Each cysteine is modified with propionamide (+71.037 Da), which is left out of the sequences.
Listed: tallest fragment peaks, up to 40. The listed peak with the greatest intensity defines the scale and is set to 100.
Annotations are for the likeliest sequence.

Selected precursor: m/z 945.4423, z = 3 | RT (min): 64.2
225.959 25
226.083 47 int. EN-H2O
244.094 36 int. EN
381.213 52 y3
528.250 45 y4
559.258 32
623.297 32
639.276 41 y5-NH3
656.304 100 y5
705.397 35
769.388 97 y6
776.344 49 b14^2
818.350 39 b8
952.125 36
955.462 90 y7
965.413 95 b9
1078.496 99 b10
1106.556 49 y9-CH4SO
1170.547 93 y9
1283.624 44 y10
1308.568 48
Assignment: KIDSDSDGFLTENELSQWIQM(+15.99)SFK
Confidence: 0.90
Share of listed intensity explained: 82%
Precursor neutral mass: 2833.305 Da
Order not fixed by the main ion series: K1-G8, T11-E14, S16-Q17, S22-K24

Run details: Sample from Mus musculus. NIH-3T3 cells expressing LAP-tagged ARHGAP36 (24 h post-transduction) lysed; anti-GFP capture, PreScission elution, S-protein agarose purification; on-bead DTT/acrylamide reduction-alkylation and Trypsin/LysC digestion; nanoLC-MS/MS (Q Exactive HF-X or Orbitrap Fusion), Byonic search, spectral counting. The sample: strain: NIH-3T3; material: fibroblast cells; treatment: retroviral transduction of ARHGAP36-LAP; time: 24 hours after transduction; medium: DMEM with 10% calf serum; extract: LAP tandem affinity purification (anti-GFP and S-protein beads), on-bead digest. Protease: trypsin.